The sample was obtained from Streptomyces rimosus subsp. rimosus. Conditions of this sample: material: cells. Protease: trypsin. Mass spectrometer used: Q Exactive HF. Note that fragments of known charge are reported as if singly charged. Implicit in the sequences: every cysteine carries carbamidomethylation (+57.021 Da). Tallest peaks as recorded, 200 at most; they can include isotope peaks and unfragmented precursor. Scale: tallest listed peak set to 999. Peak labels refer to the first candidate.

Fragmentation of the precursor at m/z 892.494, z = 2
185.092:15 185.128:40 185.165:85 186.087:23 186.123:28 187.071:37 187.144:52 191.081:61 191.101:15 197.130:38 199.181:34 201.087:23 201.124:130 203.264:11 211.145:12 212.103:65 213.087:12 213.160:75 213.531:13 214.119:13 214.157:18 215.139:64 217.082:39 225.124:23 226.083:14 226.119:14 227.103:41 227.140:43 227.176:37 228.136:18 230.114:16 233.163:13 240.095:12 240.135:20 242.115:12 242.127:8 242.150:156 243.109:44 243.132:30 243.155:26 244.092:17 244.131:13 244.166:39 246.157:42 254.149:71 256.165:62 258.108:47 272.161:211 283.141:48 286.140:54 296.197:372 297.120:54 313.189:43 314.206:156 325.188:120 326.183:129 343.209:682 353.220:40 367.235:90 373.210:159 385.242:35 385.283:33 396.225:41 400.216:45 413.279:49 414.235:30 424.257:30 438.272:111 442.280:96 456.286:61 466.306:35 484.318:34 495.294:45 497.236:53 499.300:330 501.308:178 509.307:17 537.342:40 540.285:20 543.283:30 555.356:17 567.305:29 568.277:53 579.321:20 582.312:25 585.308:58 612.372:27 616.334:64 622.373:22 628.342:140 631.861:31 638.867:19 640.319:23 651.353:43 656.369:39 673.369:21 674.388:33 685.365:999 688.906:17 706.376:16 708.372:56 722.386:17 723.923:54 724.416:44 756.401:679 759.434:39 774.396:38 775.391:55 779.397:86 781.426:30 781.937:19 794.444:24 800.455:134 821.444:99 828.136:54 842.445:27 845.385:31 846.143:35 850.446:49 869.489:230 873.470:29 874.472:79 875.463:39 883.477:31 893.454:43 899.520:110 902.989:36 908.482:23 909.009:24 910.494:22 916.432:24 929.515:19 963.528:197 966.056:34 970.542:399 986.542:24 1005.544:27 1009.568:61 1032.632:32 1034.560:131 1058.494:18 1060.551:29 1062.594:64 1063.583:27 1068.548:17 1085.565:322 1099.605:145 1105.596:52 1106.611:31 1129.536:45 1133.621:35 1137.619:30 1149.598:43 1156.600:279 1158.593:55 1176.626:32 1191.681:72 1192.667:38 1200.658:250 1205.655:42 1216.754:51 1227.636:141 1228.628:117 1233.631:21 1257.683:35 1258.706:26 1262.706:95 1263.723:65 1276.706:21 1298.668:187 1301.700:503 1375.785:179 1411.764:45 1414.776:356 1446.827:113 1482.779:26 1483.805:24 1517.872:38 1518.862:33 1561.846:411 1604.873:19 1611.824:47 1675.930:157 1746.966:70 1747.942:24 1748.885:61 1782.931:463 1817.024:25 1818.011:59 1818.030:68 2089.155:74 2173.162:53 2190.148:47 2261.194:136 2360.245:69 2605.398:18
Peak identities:
y9	963.528
y11	1133.621
b2	185.128
b3	272.161
b6	651.353
b7	708.372
b8	821.444
b13	1258.706
b3-H2O	254.149
a3	244.166
prec-H2O²⁺	883.477
Proposed peptide: LASEHLGLPVALGHDVR
Est. probability: 0.90
Mods: none
Chemical formula: C79H130N24O23
Monoisotopic mass: 1782.9741 Da
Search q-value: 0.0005
Source protein: Glucokinase (glkA2, A0ABY3Z1C3)
Protein's organism: Streptomyces rimosus
Precursor neutral mass: 1782.973 Da
Residues the ladder does not order: L1-A2, E4-L6, P9-G13, H14-R17